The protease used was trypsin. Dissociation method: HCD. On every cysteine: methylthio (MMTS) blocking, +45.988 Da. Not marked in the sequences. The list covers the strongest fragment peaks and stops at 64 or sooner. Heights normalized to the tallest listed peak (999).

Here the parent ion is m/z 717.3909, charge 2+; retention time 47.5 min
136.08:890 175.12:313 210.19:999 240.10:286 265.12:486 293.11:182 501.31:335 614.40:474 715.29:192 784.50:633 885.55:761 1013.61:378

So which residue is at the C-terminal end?
Residue: arginine (R).

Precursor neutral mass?
A neutral mass of 1432.767 Da follows from (m/z − 1.00728) × 2.

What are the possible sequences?
* YEQQTGLLVVQR: very strong

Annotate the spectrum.
y1+	175.12
y4+	501.31
y5+	614.40
y7+	784.50
y8+	885.55
y9+	1013.61
b2+	293.11
a2+	265.12
immonium Y	136.08

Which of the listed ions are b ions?
b2.